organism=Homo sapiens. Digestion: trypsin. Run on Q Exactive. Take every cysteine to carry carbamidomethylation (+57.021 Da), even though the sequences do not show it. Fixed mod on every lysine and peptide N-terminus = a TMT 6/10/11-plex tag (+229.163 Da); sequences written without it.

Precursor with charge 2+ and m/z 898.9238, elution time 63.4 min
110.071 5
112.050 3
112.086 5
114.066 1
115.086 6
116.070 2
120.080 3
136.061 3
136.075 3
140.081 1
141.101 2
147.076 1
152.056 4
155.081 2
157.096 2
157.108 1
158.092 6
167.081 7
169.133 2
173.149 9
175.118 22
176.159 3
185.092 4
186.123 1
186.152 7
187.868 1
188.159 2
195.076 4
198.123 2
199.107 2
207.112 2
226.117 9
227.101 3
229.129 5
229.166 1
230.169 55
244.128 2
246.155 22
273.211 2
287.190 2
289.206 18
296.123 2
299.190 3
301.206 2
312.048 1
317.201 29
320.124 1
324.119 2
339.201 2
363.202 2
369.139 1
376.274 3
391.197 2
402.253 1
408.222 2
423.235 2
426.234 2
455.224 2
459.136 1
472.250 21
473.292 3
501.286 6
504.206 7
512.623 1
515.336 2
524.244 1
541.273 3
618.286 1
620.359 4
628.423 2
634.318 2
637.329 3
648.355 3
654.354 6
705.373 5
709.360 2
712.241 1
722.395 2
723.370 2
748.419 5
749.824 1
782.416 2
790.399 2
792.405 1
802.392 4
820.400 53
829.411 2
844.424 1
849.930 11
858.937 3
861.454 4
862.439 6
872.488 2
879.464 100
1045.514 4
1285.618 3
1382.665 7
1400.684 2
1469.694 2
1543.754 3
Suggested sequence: SPSFGDPQLS(ph)PEAR (near certain, 99%)
Calculated mass: 1795.8345 Da
Mass error: -0.8 ppm
Matched intensity: 74%
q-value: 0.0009
Protein match: Supervillin (SVIL, O95425)
Position in protein: 261-274
Measured neutral mass: 1795.833 Da
Order not fixed by the main ion series: P2-S3, P7-Q8, L9-S10, P11-E12
Assignments: 112.09 (Imm-R-NH3), 120.08 (Imm-F), 157.10 (internal PS-CO), 157.11 (y1-H2O), 158.09 (y1-NH3), 167.08 (internal PS-H2O), 175.12 (y1), 185.09 (internal PS), 198.12 (internal PQ-CO), 199.11 (internal PE-CO), 226.12 (internal PQ), 227.10 (internal PE), 229.13 (y2-NH3), 230.17 (tag ion), 246.16 (y2), 289.21 (a1), 317.20 (b1), 320.12 (internal FGD), 339.20 (internal PQL), 455.22 (y4-NH3), 472.25 (y4), 473.29 (a3), 501.29 (b3), 504.21 (internal PSFGD), 541.27 (y5-H3PO4), 620.36 (a4), 648.36 (b4), 654.35 (y6-H3PO4), 705.37 (b5), 782.42 (y7-H3PO4), 792.41 (a6), 802.39 (b6-H2O), 820.40 (b6), 849.93 (precursor-H3PO4²⁺), 879.46 (y8-H3PO4), 1045.51 (b8), 1285.62 (y12-H3PO4), 1382.67 (y13-H3PO4)